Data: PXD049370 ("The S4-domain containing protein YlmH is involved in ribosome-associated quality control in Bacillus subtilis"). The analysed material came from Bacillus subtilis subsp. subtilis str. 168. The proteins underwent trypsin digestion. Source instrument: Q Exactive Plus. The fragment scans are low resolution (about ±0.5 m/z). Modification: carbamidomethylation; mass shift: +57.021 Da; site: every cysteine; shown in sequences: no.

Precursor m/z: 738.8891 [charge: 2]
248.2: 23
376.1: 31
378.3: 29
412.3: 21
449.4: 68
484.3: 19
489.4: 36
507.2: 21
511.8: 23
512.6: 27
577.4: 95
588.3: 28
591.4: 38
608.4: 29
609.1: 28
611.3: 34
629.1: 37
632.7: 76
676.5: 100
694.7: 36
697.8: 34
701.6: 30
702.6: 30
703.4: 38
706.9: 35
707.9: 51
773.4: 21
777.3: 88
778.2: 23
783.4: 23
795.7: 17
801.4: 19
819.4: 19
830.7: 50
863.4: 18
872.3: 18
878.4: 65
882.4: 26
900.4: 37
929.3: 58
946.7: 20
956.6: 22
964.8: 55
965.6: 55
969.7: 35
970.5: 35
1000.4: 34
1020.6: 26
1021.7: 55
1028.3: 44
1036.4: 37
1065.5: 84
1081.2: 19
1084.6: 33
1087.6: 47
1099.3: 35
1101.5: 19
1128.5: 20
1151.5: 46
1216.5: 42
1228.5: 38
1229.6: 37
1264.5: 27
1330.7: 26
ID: VILDASTTVQACAK
Assignment confidence: near certain, 99%
Monoisotopic mass: 1475.7654 Da; Precursor mass error: -1.2 ppm; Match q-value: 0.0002; Protein: HTH-type transcriptional repressor GlcR (glcR, P94591); Position in protein: 96-109; Species: Bacillus subtilis; Neutral mass: 1475.764 Da; Order taken from the database: V1-I2, C12-A13
Labelled peaks:
m/z 378.3: y3
m/z 449.4: y4
m/z 577.4: y5
m/z 676.5: y6
m/z 777.3: y7
m/z 878.4: y8
m/z 965.6: y9
m/z 1036.4: y10
m/z 1151.5: y11
m/z 1264.5: y12
m/z 801.4: b8
m/z 900.4: b9
m/z 1330.7: b13
m/z 783.4: b8-H2O
m/z 882.4: b9-H2O
m/z 484.3: a5
m/z 773.4: a8
m/z 778.2: y7 M+1